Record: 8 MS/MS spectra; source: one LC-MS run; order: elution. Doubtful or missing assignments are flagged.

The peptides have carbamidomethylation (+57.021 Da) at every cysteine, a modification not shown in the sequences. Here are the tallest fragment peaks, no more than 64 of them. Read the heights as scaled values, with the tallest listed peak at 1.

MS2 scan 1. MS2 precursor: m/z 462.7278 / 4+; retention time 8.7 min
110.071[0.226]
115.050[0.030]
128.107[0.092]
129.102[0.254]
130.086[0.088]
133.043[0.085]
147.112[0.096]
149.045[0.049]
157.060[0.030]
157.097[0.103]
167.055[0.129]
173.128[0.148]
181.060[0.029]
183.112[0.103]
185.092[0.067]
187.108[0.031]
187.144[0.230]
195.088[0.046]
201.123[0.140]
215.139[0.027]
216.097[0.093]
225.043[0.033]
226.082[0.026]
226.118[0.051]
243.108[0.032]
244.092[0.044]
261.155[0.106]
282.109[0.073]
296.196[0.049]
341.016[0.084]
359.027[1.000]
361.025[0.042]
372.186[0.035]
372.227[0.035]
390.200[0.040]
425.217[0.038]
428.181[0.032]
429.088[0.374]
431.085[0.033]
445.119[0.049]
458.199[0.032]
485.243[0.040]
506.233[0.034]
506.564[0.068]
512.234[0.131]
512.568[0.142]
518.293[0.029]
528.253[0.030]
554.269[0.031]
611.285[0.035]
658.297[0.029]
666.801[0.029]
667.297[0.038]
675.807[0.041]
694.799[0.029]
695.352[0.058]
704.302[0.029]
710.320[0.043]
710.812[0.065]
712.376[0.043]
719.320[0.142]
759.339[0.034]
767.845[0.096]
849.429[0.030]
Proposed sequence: VTIPSQ(+0.98)DQEHGHKENK (prob. 80%) / VTIPSQDQ(+0.98)EHGHKENK (prob. 20%)
The site of the modification is ambiguous.
Peaks accounted for, assuming the first: 147.11 = y1, 261.16 = y2, 390.20 = y3, 518.29 = y4, 712.38 = y6, 849.43 = y7, 425.22 = y7++, 611.29 = y10++, 675.81 = y11++, 719.32 = y12++, 767.85 = y13++, 512.23 = y13+++, 201.12 = b2, 129.10 = y1-H2O, 130.09 = y1-NH3, 372.19 = y3-H2O, 695.35 = y6-NH3, 666.80 = y11-H2O++, 667.30 = y11-NH3++, 710.32 = y12-H2O++, 710.81 = y12-NH3++, 759.34 = y13-NH3++, 183.11 = b2-H2O, 296.20 = b3-H2O, 173.13 = a2, 110.07 = imm(H), 512.57 = y13+++ isotope

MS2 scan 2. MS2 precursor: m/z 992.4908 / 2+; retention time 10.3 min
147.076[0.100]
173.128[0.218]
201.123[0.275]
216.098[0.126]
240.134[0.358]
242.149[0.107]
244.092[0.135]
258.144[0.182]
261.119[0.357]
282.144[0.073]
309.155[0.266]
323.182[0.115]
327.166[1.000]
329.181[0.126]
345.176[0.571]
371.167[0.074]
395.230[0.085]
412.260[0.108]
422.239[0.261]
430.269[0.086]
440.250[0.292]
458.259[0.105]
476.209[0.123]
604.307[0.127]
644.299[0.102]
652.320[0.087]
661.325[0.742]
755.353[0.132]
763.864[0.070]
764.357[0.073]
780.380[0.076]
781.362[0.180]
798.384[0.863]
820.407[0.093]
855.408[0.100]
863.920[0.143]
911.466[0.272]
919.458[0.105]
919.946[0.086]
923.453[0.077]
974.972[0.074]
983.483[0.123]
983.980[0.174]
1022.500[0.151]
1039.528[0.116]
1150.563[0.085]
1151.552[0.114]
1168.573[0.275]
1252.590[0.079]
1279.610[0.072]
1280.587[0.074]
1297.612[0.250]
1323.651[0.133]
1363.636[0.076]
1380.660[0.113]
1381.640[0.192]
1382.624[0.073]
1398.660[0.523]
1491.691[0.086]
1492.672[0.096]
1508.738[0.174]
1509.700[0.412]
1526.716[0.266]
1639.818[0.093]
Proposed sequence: GSISIQTEEQIHGKSQNQ (prob. 99%)
Bond coverage: 14 of 17
Peaks accounted for: 147.08 = y1, 261.12 = y2, 476.21 = y4, 604.31 = y5, 661.33 = y6, 798.38 = y7, 911.47 = y8, 1039.53 = y9, 1168.57 = y10, 1297.61 = y11, 1398.66 = y12, 1526.72 = y13, 763.86 = y13++, 820.41 = y14++, 863.92 = y15++, 258.14 = b3, 345.18 = b4, 458.26 = b5, 1323.65 = b12, 919.46 = b17++, 244.09 = y2-NH3, 371.17 = y3-H2O, 644.30 = y6-NH3, 780.38 = y7-H2O, 781.36 = y7-NH3, 1022.50 = y9-NH3, 1150.56 = y10-H2O, 1151.55 = y10-NH3, 1279.61 = y11-H2O, 1280.59 = y11-NH3, 1381.64 = y12-NH3, 1509.70 = y13-NH3, 755.35 = y13-NH3++, 855.41 = y15-NH3++, 240.13 = b3-H2O, 327.17 = b4-H2O, 440.25 = b5-H2O, 1363.64 = b13-NH3, 983.48 = prec-H2O++, 983.98 = prec-NH3++, 173.13 = internal SI-CO, 201.12 = internal SI, 216.10 = internal SQ, 242.15 = internal IQ, 323.18 = internal HGK, 329.18 = internal SIQ

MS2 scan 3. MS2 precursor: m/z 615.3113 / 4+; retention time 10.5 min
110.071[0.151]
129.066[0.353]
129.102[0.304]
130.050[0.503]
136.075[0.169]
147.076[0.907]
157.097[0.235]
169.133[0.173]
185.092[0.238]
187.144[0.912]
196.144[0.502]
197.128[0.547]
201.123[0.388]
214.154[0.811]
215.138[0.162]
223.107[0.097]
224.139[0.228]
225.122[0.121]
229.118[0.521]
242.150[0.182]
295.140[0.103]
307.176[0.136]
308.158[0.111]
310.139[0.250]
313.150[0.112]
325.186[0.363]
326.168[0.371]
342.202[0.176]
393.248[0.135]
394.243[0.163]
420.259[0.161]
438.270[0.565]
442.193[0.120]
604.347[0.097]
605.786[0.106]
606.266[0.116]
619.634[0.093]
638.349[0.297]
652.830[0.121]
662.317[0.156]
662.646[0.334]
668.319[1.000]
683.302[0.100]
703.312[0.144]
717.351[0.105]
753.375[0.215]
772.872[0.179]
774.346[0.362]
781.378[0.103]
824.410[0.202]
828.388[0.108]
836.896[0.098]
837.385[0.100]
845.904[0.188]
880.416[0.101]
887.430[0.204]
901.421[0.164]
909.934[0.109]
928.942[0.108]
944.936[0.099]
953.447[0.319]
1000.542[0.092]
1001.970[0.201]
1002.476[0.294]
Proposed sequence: QITIPSQEQEHSQKAN(+0.98)KISYQ (prob. 99%)
Bond coverage: 13 of 20
Peaks accounted for: 147.08 = y1, 310.14 = y2, 638.35 = y5, 753.38 = y6, 824.41 = y7, 652.83 = y11++, 717.35 = y12++, 781.38 = y13++, 845.90 = y14++, 909.93 = y15++, 953.45 = y16++, 1001.97 = y17++, 668.32 = y17+++, 242.15 = b2, 129.07 = y1-H2O, 130.05 = y1-NH3, 772.87 = y13-NH3++, 836.90 = y14-H2O++, 837.39 = y14-NH3++, 901.42 = y15-NH3++, 944.94 = y16-NH3++, 224.14 = b2-H2O, 225.12 = b2-NH3, 325.19 = b3-H2O, 326.17 = b3-NH3, 438.27 = b4-H2O, 214.15 = a2, 157.10 = internal PS-CO, 185.09 = internal PS, 187.14 = internal IT-CO, 197.13 = internal IT-H2O, 201.12 = internal IS, 215.14 = internal IT, 295.14 = internal PSQ-H2O, 313.15 = internal PSQ, 442.19 = internal PSQE, 110.07 = imm(H), 136.08 = imm(Y), 1002.48 = y17++ isotope

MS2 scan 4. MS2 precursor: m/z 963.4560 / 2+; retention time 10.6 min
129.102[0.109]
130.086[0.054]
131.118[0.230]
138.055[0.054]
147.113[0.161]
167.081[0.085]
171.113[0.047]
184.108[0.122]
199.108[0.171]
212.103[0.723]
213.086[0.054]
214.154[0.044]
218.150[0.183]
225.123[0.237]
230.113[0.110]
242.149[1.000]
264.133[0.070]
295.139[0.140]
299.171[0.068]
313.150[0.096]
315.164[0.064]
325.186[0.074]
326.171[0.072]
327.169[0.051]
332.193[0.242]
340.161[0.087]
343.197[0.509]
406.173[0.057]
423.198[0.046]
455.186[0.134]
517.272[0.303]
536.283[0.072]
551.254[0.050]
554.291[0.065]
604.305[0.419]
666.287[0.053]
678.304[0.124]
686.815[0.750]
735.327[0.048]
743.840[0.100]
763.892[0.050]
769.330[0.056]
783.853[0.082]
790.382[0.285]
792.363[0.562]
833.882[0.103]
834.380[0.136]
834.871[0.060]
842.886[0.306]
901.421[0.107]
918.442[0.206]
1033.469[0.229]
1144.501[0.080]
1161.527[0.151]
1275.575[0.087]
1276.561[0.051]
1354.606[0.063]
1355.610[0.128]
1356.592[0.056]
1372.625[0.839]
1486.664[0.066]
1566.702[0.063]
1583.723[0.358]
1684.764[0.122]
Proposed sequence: IQTPNPNQDQWSGQNAK (prob. 99%)
Bond coverage: 14 of 16
Peaks accounted for: 147.11 = y1, 218.15 = y2, 332.19 = y3, 517.27 = y5, 604.31 = y6, 790.38 = y7, 918.44 = y8, 1033.47 = y9, 1161.53 = y10, 1275.58 = y11, 1372.63 = y12, 686.82 = y12++, 1486.66 = y13, 743.84 = y13++, 1583.72 = y14, 792.36 = y14++, 1684.76 = y15, 842.89 = y15++, 242.15 = b2, 343.20 = b3, 554.29 = b5, 129.10 = y1-H2O, 130.09 = y1-NH3, 315.16 = y3-NH3, 901.42 = y8-NH3, 1144.50 = y10-NH3, 1354.61 = y12-H2O, 678.30 = y12-NH3++, 735.33 = y13-NH3++, 1566.70 = y14-NH3, 783.85 = y14-NH3++, 833.88 = y15-H2O++, 834.38 = y15-NH3++, 225.12 = b2-NH3, 325.19 = b3-H2O, 326.17 = b3-NH3, 536.28 = b5-H2O, 214.15 = a2, 171.11 = internal TP-CO, 184.11 = internal PN-CO, 199.11 = internal TP, 212.10 = internal PN, 230.11 = internal QT, 295.14 = internal TPN-H2O, 313.15 = internal TPN, 340.16 = internal PNQ, 423.20 = internal PNPN, 455.19 = internal PNQD, 551.25 = internal PNPNQ, 666.29 = internal PNPNQD, 769.33 = internal PNQDQW

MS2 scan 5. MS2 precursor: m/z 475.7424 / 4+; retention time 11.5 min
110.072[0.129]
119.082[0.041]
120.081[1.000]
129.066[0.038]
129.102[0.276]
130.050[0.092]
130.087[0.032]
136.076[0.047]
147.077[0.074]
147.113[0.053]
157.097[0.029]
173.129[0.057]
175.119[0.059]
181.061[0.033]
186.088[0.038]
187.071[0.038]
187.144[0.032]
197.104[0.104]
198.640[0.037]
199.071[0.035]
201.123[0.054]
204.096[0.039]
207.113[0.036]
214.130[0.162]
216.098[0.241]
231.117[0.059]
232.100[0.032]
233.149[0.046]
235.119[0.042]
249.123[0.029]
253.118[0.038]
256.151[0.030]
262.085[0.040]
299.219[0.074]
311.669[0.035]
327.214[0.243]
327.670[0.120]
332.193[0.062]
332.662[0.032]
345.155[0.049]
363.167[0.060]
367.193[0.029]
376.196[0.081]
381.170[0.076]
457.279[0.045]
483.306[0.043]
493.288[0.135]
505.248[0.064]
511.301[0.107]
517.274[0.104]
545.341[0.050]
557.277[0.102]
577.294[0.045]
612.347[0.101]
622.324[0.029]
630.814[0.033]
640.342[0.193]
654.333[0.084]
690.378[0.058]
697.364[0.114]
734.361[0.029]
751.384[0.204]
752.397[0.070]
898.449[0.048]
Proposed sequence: GRLPSEFSQFPHGQKGQ (prob. 99%)
Bond coverage: 12 of 16
Peaks accounted for: 147.08 = y1, 204.10 = y2, 332.19 = y3, 517.27 = y5, 654.33 = y6, 327.67 = y6++, 751.38 = y7, 376.20 = y7++, 898.45 = y8, 557.28 = y10++, 630.81 = y11++, 214.13 = b2, 327.21 = b3, 511.30 = b5, 256.15 = b5++, 640.34 = b6, 129.07 = y1-H2O, 130.05 = y1-NH3, 186.09 = y2-H2O, 187.07 = y2-NH3, 734.36 = y7-NH3, 505.25 = y9-NH3++, 197.10 = b2-NH3, 493.29 = b5-H2O, 311.67 = b6-H2O++, 299.22 = a3, 483.31 = a5, 612.35 = a6, 216.10 = internal SQ, 235.12 = internal PH, 345.16 = internal FSQ-H2O, 363.17 = internal FSQ, 110.07 = imm(H), 120.08 = imm(F)

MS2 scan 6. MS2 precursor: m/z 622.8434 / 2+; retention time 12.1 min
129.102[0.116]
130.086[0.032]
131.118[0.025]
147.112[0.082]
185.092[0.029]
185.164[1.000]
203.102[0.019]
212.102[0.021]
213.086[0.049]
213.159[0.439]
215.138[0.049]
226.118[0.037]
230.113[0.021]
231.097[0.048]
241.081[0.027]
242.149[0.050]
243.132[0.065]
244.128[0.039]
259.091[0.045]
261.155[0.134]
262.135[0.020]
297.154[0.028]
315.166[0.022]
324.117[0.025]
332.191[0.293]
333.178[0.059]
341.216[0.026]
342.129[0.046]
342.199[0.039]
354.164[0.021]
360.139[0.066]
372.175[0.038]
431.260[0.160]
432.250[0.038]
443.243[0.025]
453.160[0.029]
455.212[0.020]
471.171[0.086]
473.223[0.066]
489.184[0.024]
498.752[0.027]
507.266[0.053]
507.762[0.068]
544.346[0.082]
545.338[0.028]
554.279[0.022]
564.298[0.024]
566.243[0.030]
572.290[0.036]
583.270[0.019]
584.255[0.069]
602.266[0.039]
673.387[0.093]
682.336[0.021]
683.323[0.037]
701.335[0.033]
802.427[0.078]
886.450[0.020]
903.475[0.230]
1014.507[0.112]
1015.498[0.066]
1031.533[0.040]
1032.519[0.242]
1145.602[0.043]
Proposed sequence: VLQ(+0.98)TEELVANK (prob. 99%)
Bond coverage: 10 of 10
Peaks accounted for: 147.11 = y1, 261.16 = y2, 332.19 = y3, 431.26 = y4, 544.35 = y5, 673.39 = y6, 802.43 = y7, 903.48 = y8, 1032.52 = y9, 1145.60 = y10, 213.16 = b2, 342.20 = b3, 572.29 = b5, 701.34 = b6, 129.10 = y1-H2O, 130.09 = y1-NH3, 244.13 = y2-NH3, 315.17 = y3-NH3, 886.45 = y8-NH3, 1014.51 = y9-H2O, 1015.50 = y9-NH3, 507.76 = y9-H2O++, 564.30 = y10-H2O++, 554.28 = b5-H2O, 683.32 = b6-H2O, 185.16 = a2, 203.10 = internal Q(+0.98)T-CO, 213.09 = internal Q(+0.98)T-H2O, 215.14 = internal LQ(+0.98)-CO, 231.10 = internal Q(+0.98)T, 241.08 = internal EE-H2O, 243.13 = internal LQ(+0.98), 259.09 = internal EE, 342.13 = internal Q(+0.98)TE-H2O, 354.16 = internal EEL-H2O, 360.14 = internal Q(+0.98)TE, 372.18 = internal EEL, 473.22 = internal LQ(+0.98)TE, 489.18 = internal Q(+0.98)TEE

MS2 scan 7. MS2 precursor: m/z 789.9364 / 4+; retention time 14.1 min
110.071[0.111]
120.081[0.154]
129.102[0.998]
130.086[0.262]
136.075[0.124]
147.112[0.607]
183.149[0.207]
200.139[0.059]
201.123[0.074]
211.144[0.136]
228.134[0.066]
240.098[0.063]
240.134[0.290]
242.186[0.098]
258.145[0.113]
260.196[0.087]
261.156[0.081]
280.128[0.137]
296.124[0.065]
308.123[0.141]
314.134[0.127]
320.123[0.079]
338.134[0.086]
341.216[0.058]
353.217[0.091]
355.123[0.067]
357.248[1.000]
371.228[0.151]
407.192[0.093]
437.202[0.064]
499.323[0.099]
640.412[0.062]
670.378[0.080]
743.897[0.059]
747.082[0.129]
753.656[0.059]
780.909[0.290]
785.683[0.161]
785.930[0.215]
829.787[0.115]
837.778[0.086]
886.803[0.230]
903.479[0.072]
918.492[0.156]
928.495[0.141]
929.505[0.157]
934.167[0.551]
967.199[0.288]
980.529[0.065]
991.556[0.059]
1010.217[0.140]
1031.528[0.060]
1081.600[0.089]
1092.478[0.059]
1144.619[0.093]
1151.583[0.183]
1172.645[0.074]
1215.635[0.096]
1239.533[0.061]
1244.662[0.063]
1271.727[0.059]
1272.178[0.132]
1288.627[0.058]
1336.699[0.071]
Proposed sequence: KELKFVTLVFRHGDRSPIDTFPTDPIK (prob. 90%)
Bond coverage: 11 of 26
Peaks accounted for: 147.11 = y1, 260.20 = y2, 357.25 = y3, 670.38 = y6, 918.49 = y8, 743.90 = y13++, 837.78 = y22+++, 886.80 = y23+++, 929.51 = y24+++, 967.20 = y25+++, 1010.22 = y26+++, 258.15 = b2, 371.23 = b3, 499.32 = b4, 747.08 = b19+++, 829.79 = b21+++, 934.17 = b24+++, 129.10 = y1-H2O, 130.09 = y1-NH3, 242.19 = y2-H2O, 240.13 = b2-H2O, 353.22 = b3-H2O, 785.68 = prec-NH3++++, 183.15 = internal PI-CO, 201.12 = internal VT, 211.14 = internal PI, 296.12 = internal PTD-H2O, 314.13 = internal PTD, 110.07 = imm(H), 120.08 = imm(F), 785.93 = prec-NH3++++ isotope
Further peaks fit a co-eluting peptide: SSYVLQTEELVANK, charge 2, m/z 790.91; its peaks: 261.16 = y2, 338.13 = b3, 437.20 = b4, 903.48 = y8, 1031.53 = y9, 1144.62 = y10

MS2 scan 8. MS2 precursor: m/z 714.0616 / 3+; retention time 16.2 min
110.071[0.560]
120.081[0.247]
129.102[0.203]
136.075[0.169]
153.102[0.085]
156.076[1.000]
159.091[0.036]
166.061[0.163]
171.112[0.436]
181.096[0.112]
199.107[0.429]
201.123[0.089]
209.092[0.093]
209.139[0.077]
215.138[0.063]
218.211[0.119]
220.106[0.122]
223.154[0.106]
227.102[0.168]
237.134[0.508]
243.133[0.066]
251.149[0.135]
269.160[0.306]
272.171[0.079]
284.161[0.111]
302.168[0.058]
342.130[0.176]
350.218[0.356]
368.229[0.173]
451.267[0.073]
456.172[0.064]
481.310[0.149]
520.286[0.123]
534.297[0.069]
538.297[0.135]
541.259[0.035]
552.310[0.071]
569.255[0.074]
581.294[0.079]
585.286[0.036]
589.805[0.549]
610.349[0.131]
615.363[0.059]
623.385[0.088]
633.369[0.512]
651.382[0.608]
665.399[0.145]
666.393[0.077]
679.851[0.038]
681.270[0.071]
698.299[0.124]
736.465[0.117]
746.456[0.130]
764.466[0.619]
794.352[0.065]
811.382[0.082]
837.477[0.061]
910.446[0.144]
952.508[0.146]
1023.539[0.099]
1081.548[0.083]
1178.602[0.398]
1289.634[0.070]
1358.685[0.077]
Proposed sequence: VHITSLLPTPEDNLEIVLH (prob. 99%)
Bond coverage: 15 of 18
Peaks accounted for: 156.08 = y1, 269.16 = y2, 368.23 = y3, 481.31 = y4, 610.35 = y5, 837.48 = y7, 952.51 = y8, 1081.55 = y9, 1178.60 = y10, 589.81 = y10++, 237.13 = b2, 350.22 = b3, 451.27 = b4, 538.30 = b5, 651.38 = b6, 764.47 = b7, 251.15 = y2-H2O, 581.29 = y10-NH3++, 1358.69 = y12-H2O, 679.85 = y12-H2O++, 520.29 = b5-H2O, 633.37 = b6-H2O, 746.46 = b7-H2O, 209.14 = a2, 623.39 = a6, 736.47 = a7, 171.11 = internal PT-CO, 181.10 = internal PT-H2O, 199.11 = internal PT, 201.12 = internal SL, 209.09 = internal PE-H2O, 215.14 = internal IT, 227.10 = internal PE, 243.13 = internal LE, 284.16 = internal ITS-H2O, 302.17 = internal ITS, 342.13 = internal PED, 456.17 = internal PEDN, 569.26 = internal PEDNL, 698.30 = internal PEDNLE, 110.07 = imm(H)

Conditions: In terms of species, the sample is from Homo sapiens. Precursor fragmentation: HCD.